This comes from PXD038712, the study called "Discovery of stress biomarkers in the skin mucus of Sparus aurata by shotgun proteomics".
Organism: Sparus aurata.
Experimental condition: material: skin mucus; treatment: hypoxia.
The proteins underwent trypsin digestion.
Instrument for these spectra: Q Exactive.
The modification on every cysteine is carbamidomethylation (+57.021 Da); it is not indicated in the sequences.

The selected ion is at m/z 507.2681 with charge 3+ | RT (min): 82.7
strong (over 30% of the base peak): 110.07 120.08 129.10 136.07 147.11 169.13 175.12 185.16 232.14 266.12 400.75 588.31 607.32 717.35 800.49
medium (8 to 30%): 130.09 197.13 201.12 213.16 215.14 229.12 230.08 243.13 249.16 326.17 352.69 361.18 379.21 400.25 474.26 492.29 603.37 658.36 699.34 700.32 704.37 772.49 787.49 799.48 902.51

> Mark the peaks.
110.07 (Imm-H); 169.13 (PV-CO internal); 175.12 (y1); 197.13 (PV internal); 201.12 (ID-CO internal); 215.14 (LE-CO internal); 229.12 (ID internal); 232.14 (y2); 243.13 (LE internal); 266.12 (b2); 326.17 (IDP internal); 352.69 (b6++); 361.18 (y3); 379.21 (b3); 474.26 (y4); 492.29 (b4); 588.31 (y5); 607.32 (b5); 699.34 (y6-H2O); 700.32 (y6-NH3); 704.37 (b6); 717.35 (y6)

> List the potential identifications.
{"HQLIDPVENLEGR": "confident"}